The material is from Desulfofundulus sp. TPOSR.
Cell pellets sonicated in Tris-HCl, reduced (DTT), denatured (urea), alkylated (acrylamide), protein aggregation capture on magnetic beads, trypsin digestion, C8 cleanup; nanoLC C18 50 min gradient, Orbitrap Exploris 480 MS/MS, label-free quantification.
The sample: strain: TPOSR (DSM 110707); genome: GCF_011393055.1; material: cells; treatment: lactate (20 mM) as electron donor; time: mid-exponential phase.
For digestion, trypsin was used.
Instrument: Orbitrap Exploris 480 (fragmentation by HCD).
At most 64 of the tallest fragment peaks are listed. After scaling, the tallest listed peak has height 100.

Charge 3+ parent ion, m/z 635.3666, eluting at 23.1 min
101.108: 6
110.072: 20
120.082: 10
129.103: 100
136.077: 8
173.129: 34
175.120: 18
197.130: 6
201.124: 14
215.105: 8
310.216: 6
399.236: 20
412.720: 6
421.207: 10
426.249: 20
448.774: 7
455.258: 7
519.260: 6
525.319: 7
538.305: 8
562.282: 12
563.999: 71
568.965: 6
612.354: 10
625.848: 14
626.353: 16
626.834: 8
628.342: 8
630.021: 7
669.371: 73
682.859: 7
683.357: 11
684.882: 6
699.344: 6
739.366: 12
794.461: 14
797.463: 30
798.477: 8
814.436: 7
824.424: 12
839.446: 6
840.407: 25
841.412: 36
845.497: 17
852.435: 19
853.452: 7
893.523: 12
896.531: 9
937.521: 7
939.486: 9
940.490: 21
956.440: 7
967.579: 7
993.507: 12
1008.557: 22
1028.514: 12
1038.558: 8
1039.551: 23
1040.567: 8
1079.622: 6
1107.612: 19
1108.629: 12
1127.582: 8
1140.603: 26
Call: VDPERNLLAVKGSVPGPR (confidence 99%)
Calculated monoisotopic mass: 1903.0639 Da | Intensity explained: 37% | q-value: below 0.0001 | Neutral mass: 1903.078 Da | Order taken from the database: V1-D2, P3-L7, P15-P17
Fragment matches: {"101.108": "imm. K", "175.120": "y1", "215.105": "b2", "399.236": "y8(2+)", "412.720": "b7(2+)", "426.249": "y4", "448.774": "y9(2+)", "525.319": "y5", "563.999": "y16(3+)", "612.354": "y6", "669.371": "y7", "797.463": "y8", "824.424": "b7", "845.497": "y16(2+)", "896.531": "y9", "937.521": "b8", "967.579": "y10", "1008.557": "b9", "1079.622": "a10", "1107.612": "b10"}